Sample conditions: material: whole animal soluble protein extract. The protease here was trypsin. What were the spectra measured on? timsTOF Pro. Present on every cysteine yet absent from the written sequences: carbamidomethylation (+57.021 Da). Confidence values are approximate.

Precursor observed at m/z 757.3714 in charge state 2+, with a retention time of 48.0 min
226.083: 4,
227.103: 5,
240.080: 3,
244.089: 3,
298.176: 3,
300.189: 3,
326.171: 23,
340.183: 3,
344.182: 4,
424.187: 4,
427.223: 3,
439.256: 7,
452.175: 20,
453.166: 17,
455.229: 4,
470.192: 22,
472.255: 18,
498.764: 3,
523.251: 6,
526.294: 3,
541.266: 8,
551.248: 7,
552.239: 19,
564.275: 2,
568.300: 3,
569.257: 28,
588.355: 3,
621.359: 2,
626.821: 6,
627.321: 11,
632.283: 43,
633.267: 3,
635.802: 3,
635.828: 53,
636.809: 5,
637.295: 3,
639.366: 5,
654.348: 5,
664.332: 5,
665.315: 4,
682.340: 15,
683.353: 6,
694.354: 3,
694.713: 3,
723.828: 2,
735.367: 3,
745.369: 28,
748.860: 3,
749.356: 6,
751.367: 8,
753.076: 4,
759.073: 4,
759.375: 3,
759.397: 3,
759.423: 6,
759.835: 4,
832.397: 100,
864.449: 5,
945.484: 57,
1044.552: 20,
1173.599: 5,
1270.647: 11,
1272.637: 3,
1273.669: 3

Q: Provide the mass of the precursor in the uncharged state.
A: 1512.728 Da = 2 × (m/z − 1.00728).

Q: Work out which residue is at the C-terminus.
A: Arginine, symbol R.

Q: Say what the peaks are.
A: 472.255 = y4, 632.283 = y5, 745.369 = y6, 832.397 = y7, 945.484 = y8, 1044.552 = y9, 1173.599 = y10, 1270.647 = y11, 635.828 = y11^2, 244.089 = b2, 470.192 = b4, 569.257 = b5, 682.340 = b6, 455.229 = y4-NH3, 626.821 = y11-H2O^2, 627.321 = y11-NH3^2, 226.083 = b2-H2O, 452.175 = b4-H2O, 453.166 = b4-NH3, 551.248 = b5-H2O, 552.239 = b5-NH3, 664.332 = b6-H2O, 665.315 = b6-NH3, 751.367 = b7-H2O, 864.449 = b8-H2O, 541.266 = a5, 654.348 = a6, 748.860 = precursor-NH3^2, 227.103 = internal PE, 326.171 = internal PEV, 439.256 = internal PEVI

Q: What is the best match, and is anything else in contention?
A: ENPEVISLCPEAR
Conf.: very strong, 99%

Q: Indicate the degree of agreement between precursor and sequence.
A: +2.6 ppm, based on a calculated m/z of 757.3694.

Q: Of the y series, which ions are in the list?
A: y4, y5, y6, y7, y8, y9, y10 and y11.

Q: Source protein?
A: Dynein heavy chain 1, axonemal (EDS130_LOCUS5585, A0A813TSS1, Adineta ricciae), residues 1303 to 1315 (not unique: other genes encoding it, 12).

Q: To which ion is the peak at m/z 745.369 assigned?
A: The peak at m/z 745.369 belongs to y6, i.e. the last 6 residues (LCPEAR), charge 1+.